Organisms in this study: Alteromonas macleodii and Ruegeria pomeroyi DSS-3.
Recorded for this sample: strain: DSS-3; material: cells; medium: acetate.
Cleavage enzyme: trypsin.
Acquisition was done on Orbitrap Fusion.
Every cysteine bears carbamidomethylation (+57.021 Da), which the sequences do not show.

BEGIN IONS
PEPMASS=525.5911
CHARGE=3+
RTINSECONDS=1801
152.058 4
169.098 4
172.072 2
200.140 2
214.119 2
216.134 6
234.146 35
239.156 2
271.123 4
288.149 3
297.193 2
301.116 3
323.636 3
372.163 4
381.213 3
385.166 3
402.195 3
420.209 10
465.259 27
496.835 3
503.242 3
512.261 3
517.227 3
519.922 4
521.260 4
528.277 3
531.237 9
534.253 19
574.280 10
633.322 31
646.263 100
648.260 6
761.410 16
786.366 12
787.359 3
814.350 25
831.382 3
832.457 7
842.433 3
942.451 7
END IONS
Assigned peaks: {"internal-PA": 169.098, "internal-NG": 172.072, "internal-AK": 200.140, "internal-VN": 214.119, "y2-18": 216.134, "y2": 234.146, "b2-17": 271.123, "b2": 288.149, "internal-PAK": 297.193, "internal-NGE": 301.116, "b5^2": 323.636, "b6^2": 372.163, "y7^2": 381.213, "b3-17": 385.166, "b3": 402.195, "y4": 420.209, "y9^2": 465.259, "a4": 503.242, "b9-18^2": 512.261, "y5-17": 517.227, "p-17^3": 519.922, "b9^2": 521.260, "b4": 531.237, "y5": 534.253, "y6": 633.322, "b5": 646.263, "y7": 761.410, "b7": 814.350, "y8": 832.457, "b8": 942.451}
Rank 1: MRNEDPAKVNGESK (0.99)
Modified residues: none; Molecular formula: C63H107N21O24S; Cleavages seen: 10 of 13; Taxon: Ruegeria pomeroyi